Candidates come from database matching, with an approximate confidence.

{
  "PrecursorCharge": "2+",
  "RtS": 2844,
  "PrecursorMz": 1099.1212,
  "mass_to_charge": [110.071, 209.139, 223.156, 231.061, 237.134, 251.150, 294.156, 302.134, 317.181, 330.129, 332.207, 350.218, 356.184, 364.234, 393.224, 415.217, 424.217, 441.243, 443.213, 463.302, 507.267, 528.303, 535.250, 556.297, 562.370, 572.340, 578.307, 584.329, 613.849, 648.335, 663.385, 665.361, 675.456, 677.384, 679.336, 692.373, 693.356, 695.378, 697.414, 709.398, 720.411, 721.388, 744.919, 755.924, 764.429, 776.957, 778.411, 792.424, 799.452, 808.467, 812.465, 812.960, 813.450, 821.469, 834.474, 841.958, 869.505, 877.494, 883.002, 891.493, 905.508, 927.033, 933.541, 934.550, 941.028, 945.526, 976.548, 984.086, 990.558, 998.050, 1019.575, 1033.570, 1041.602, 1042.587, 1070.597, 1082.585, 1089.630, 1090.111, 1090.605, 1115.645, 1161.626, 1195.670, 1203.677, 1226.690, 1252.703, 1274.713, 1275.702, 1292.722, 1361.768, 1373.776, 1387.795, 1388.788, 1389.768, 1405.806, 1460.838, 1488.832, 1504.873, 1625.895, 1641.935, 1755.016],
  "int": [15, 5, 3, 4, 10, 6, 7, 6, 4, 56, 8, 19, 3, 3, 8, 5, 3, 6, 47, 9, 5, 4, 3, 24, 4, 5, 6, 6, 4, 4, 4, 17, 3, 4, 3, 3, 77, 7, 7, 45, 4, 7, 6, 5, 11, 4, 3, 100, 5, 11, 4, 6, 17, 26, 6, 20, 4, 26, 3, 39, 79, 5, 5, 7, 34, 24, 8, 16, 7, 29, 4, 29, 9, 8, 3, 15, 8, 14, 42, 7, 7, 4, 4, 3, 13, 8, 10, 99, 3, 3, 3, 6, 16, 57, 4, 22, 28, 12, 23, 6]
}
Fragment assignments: y3 = 317.181, y6 = 572.340, y7 = 709.398, y8 = 808.467, y9 = 945.526, y10 = 1082.585, y11 = 1195.670, y12 = 1292.722, y13 = 1405.806, y14 = 1504.873, y15 = 1641.935, y15^2 = 821.469, y16 = 1755.016, y17^2 = 934.550, y18^2 = 984.086, y19^2 = 1041.602, b2 = 231.061, b3 = 330.129, b4 = 443.213, b5 = 556.297, b6 = 693.356, b7 = 792.424, b8 = 905.508, b10 = 1115.645, b11 = 1252.703, b12 = 1389.768, b12^2 = 695.378, b13 = 1488.832, b13^2 = 744.919, b14 = 1625.895, b14^2 = 813.450, b15^2 = 841.958, b16^2 = 891.493, b17^2 = 941.028, b18^2 = 998.050, b19^2 = 1033.570, y7-NH3 = 692.373, y12-NH3 = 1275.702, y13-NH3 = 1388.788, y15-NH3^2 = 812.960, y16-NH3^2 = 869.505, a3 = 302.134, a4 = 415.217, a5 = 528.303, a6 = 665.361, a7 = 764.429, a12 = 1361.768, a13 = 1460.838, p-H2O^2 = 1090.111, p-NH3^2 = 1090.605, int HV-CO = 209.139, int LH-CO = 223.156, int HV = 237.134, int LH = 251.150, int VHG = 294.156, int LHV = 350.218, int ILH = 364.234, int VHGV = 393.224, int VILH = 463.302, int PLHHV = 584.329, int PLHHVH = 721.388, imm H = 110.071
Possible identities:
1) DDVILHVLPLHHVHGVVNAL [0.99]
Chemical formula: C101H161N29O26
Precursor error: +5.0 ppm
Intensity explained: 86%
Cleavages seen: 19 of 19
Protein's organism: Homo sapiens
Measured neutral mass: 2196.228 Da
Order not fixed by the main ion series: none

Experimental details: The sample is from Homo sapiens. For these spectra the fragmentation method was HCD.